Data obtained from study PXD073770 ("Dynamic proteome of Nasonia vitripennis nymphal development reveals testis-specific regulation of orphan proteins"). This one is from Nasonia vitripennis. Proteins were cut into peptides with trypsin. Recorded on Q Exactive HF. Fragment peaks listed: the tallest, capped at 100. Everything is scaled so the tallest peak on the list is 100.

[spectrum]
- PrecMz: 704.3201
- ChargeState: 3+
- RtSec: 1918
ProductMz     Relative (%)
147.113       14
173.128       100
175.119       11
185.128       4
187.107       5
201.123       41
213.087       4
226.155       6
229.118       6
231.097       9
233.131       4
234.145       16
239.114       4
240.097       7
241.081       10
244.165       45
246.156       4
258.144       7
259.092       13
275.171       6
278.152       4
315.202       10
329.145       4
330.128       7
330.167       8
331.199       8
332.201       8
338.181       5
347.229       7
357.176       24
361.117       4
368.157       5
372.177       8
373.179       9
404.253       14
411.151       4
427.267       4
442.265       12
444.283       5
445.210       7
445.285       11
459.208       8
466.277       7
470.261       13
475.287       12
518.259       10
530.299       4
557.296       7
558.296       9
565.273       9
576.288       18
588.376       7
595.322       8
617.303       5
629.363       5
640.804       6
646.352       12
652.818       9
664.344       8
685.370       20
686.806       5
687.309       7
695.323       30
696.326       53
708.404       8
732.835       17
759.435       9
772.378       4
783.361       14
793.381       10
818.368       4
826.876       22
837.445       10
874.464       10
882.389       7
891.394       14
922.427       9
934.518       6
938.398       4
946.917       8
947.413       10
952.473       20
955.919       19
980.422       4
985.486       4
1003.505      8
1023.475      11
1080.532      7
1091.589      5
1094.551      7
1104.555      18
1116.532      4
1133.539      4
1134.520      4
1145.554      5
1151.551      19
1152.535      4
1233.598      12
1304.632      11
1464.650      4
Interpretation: SLEESTC(+57.02)AETEDIKNEQK
Estimated confidence: secure
Other possibilities: none
PTMs: carbamidomethylation on C7
Precursor error: +0.6 ppm
Matched intensity: 39%
Bond coverage: 15 of 17
Source protein: Methyltransferase domain-containing protein (A0A7M7QCV2)
Residues: 460-477
Taxon: Nasonia vitripennis
Measured neutral mass: 2109.938 Da
Matched peaks: 173.128 a2, 201.123 b2, 826.876 y14^2+, 955.919 y16^2+, 1104.555 y9, 732.835 y12^2+, 891.394 y15^2+, 147.113 y1, 783.361 y13^2+, 646.352 y5, 1233.598 y10, 1304.632 y11, 947.413 y16-NH3^2+, 518.259 y4, 874.464 y7, 759.435 y6, 652.818 y11^2+, 372.177 int LEE, 330.167 b3, 459.208 b4, 1003.505 y8, 946.917 y16-H2O^2+, 882.389 y15-H2O^2+, 258.144 y2-NH3, 275.171 y2, 617.303 y10^2+, 361.117 int C(+57.02)AE, 985.486 y8-H2O, 1464.650 y12, 818.368 y14-NH3^2+